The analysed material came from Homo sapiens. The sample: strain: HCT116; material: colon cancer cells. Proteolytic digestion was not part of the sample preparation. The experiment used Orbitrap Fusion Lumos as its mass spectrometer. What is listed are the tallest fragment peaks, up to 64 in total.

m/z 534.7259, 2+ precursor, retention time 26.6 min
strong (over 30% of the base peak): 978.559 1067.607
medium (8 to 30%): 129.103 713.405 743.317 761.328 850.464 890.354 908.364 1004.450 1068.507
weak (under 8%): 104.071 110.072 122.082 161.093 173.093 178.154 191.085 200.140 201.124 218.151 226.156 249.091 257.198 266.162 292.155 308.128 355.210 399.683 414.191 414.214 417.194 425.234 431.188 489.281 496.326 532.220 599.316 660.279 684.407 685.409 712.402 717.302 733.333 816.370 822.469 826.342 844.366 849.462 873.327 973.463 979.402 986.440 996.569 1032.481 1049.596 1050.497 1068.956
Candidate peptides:
* REMDQTM(ox)AA: very strong, 99%
Calculated monoisotopic mass: 1067.4376 Da
Precursor error: -0.3 ppm
Explained intensity: 24%
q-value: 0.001
Protein: UMP-CMP kinase (CMPK1, P30085)
Protein positions: 74-82
Annotation:
| m/z | ion |
|---|---|
| 161.09 | y2 |
| 308.13 | y3 |
| 417.19 | b3 |
| 532.22 | b4 |
| 660.28 | b5 |
| 733.33 | a6 |
| 743.32 | b6-H2O |
| 761.33 | b6 |
| 844.37 | b7-CH4SO |
| 890.35 | b7-H2O |
| 908.36 | b7 |
| 979.40 | b8 |